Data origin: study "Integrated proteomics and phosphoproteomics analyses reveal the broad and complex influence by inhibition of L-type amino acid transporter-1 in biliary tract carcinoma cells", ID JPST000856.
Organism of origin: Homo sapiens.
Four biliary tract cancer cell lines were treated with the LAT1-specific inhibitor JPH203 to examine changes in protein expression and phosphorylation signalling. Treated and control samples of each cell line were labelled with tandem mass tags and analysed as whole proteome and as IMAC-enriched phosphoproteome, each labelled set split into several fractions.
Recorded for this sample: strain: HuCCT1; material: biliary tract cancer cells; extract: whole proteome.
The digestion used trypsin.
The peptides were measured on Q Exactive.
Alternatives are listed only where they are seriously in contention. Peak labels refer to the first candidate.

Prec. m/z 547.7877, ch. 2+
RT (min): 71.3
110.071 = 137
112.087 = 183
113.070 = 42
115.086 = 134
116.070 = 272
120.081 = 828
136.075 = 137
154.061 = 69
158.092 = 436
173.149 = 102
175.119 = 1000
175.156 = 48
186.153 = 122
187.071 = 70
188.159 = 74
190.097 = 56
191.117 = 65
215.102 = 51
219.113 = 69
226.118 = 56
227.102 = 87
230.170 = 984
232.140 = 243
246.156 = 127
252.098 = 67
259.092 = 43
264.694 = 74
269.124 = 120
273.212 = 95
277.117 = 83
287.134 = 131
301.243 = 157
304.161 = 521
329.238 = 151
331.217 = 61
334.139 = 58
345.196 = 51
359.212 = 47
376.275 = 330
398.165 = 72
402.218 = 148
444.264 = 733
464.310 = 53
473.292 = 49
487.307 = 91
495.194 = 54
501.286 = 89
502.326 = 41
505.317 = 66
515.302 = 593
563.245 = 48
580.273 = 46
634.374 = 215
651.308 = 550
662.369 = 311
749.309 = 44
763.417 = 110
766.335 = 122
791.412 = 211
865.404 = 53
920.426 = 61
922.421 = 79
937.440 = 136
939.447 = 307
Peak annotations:
175.119: y1 +R
304.161: y2 +E
580.273: y4 +FE
651.308: y5 +A
766.335: y6 +D
329.238: b1 +[TMT6plex]-V
444.264: b2 +D
515.302: b3 +A
662.369: b4 +F
791.412: b5 +E
158.092: y1-NH3
287.134: y2-NH3
563.245: y4-NH3
749.309: y6-NH3
301.243: a1
487.307: a3
634.374: a4
763.417: a5
187.071: int DA
191.117: int AF-CO
219.113: int AF
259.092: int EE
277.117: int FE
334.139: int DAF
112.087: immonium R-NH3
120.081: immonium F
230.170: intact tag
Leading candidate: [TMT6plex]-VDAFEER
Probability correct: 99%
Close rivals: none close
Monoisotopic mass: 1093.5607 Da; Explained intensity: 67%; Bond coverage: 6 of 6; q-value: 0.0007; Protein's organism: Homo sapiens